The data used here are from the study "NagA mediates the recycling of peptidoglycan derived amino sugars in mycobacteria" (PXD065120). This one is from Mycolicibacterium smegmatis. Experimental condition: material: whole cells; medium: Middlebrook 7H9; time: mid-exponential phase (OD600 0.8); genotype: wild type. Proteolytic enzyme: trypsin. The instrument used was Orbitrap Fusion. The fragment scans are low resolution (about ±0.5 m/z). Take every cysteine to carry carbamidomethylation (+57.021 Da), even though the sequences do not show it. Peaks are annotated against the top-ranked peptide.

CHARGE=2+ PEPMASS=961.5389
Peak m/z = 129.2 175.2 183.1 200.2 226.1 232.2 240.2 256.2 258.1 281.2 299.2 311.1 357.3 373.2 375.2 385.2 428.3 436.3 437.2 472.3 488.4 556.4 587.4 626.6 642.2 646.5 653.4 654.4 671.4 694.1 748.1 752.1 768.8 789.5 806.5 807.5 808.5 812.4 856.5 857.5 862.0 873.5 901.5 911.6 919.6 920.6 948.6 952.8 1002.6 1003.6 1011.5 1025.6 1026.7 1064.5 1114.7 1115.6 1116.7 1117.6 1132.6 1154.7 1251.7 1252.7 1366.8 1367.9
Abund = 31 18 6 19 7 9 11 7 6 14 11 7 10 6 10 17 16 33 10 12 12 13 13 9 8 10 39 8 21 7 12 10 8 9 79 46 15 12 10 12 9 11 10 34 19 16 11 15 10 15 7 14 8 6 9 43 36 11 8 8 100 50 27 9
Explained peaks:
175.2	y1
375.2	y3
488.4	y4
587.4	y5
911.6	y8
1025.6	y9
1154.7	y10
1251.7	y11
626.6	y11++
1366.8	y12
748.1	y13++
812.4	y14++
862.0	y15++
200.2	b2
299.2	b3
428.3	b4
556.4	b5
671.4	b6
1011.5	b9
256.2	y2-H2O
357.3	y3-H2O
183.1	b2-NH3
281.2	b3-H2O
653.4	b6-H2O
952.8	prec-H2O++
1026.7	y9 M+1
1252.7	y11 M+1
1367.9	y12 M+1
Plausible peptides:
#1 AKVEKDPENPQVVLTVR (confidence 99%)
Protein's organism: Mycolicibacterium smegmatis
Order not fixed by the main ion series: A1-K2, P10-V12, T15-V16